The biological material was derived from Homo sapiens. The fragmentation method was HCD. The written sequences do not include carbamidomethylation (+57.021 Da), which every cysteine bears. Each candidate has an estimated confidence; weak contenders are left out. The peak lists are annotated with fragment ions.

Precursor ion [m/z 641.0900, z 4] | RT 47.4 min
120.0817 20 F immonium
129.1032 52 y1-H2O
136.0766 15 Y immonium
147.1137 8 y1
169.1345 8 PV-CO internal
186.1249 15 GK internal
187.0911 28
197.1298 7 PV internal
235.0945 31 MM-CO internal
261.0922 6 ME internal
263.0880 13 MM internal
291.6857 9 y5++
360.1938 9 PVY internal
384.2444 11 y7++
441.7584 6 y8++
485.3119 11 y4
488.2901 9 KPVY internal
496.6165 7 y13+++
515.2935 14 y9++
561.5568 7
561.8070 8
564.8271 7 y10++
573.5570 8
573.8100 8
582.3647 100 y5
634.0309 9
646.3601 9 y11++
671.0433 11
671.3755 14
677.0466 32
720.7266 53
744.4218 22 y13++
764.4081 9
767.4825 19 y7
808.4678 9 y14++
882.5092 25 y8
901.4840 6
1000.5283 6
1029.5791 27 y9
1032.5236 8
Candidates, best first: {"IRMMEN[+0.9840]GIKPVYVFDGKPPQLK": "likely", "IRMMENGIKPVYVFDGKPPQLK at M+1": "long shot"}
The extra dalton could be deamidation or an isotope peak.
From protein: Flap endonuclease 1 (FEN1, P39748)
Organism: Homo sapiens